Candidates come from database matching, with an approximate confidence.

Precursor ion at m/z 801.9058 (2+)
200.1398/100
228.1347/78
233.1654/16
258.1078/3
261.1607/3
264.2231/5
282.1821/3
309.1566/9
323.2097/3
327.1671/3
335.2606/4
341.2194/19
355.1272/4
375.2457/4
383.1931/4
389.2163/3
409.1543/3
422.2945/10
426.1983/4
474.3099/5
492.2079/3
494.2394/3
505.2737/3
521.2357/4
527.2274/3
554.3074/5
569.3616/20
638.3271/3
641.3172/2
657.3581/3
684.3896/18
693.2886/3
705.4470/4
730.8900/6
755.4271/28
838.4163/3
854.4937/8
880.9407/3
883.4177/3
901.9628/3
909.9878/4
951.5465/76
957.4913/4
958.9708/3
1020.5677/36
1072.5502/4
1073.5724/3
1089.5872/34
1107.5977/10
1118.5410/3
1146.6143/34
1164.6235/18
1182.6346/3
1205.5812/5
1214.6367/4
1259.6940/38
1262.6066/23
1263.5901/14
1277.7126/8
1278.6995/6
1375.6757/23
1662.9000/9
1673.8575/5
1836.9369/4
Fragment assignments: y2 +IK[Label:2H(4)] = 264.2231, y3 +A = 335.2606, y4 +S = 422.2945, y5 +F = 569.3616, y6 +D = 684.3896, y7 +A = 755.4271, y8 +V = 854.4937, y9 +P = 951.5465, y10 +S[Phospho] = 1118.5410, y11 +S = 1205.5812, y12 +G = 1262.6066, y13 +I = 1375.6757, b2 +NI = 228.1347, b3 +I = 341.2194, y10-H3PO4 = 1020.5677, y11-H3PO4 = 1107.5977, y11-H3PO4^2 = 554.3074, y12-H3PO4 = 1164.6235, y13-H3PO4 = 1277.7126, b3-H2O = 323.2097, a2 = 200.1398, PVAD internal = 383.1931
Rank 1: NIIGSS[Phospho]PVADFSAIK[Label:2H(4)] (confidence 0.99)
Chemical formula: C68H108[2H]4N17O25P
Error: -2.1 ppm
Explained intensity: 65%
Bonds covered: 12 of 14
Taxon: Homo sapiens
Residues the ladder does not order: N1-I2, I14-K15

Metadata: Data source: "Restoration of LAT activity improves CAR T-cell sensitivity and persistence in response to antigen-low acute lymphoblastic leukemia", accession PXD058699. Sample: Homo sapiens. The proteins underwent trypsin digestion. The instrument in this experiment was Q Exactive HF-X. Fragments with a clear isotope pattern were recalculated as singly charged ions.